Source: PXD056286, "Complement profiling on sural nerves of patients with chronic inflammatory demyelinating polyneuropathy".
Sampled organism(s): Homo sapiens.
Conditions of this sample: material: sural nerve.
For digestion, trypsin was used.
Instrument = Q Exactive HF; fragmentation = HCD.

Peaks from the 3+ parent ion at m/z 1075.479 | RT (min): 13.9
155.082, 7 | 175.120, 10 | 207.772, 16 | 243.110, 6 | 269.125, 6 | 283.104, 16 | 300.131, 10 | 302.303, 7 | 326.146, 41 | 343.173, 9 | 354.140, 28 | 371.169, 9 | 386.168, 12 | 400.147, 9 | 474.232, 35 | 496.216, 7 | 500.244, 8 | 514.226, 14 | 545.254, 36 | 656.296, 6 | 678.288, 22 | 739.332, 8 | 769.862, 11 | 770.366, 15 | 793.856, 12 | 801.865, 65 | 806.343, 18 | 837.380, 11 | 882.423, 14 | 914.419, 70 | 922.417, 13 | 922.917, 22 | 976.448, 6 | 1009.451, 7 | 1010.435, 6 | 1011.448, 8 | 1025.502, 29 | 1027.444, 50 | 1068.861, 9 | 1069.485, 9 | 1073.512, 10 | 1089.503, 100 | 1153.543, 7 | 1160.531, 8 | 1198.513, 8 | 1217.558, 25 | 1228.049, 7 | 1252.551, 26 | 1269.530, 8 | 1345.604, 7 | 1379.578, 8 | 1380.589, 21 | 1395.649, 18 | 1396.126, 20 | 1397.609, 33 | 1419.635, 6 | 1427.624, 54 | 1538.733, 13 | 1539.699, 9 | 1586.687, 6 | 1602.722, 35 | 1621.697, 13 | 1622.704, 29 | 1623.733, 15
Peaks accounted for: 175.120 -> y1, 474.232 -> y4, 678.288 -> y6, 806.343 -> y7, 976.448 -> y9, 1089.503 -> y10, 545.254 -> y10^2, 1160.531 -> y11, 1217.558 -> y12, 1345.604 -> y13, 1602.722 -> y16, 801.865 -> y16^2, 837.380 -> y17^2, 914.419 -> y19^2, 1228.049 -> y27^2, 1427.624 -> y31^2, 243.110 -> b3, 300.131 -> b4, 371.169 -> b5, 1198.513 -> b14, 1269.530 -> b15, 1397.609 -> b17, 1622.704 -> b20, 343.173 -> y3-H2O, 1025.502 -> y10-CH4SO, 769.862 -> y16-CH4SO^2, 882.423 -> y19-CH4SO^2, 1539.699 -> y34-H2O^2, 283.104 -> b4-NH3, 354.140 -> b5-NH3, 1009.451 -> b12-NH3, 1379.578 -> b17-H2O, 1380.589 -> b17-NH3, 739.332 -> b18-NH3^2, 1069.485 -> precursor-H2O^3, 155.082 -> int. PG, 386.168 -> int. P[Oxidation]GSQ, 400.147 -> int. P[Oxidation]GND, 514.226 -> int. P[Oxidation]GSQGA, 770.366 -> y16-CH4SO^2 iso1
Match: GANGAP[Oxidation]GNDGAKGDAGAPGAP[Oxidation]GSQGAP[Oxidation]GLQGM[Oxidation]P[Oxidation]GER - likely, 65%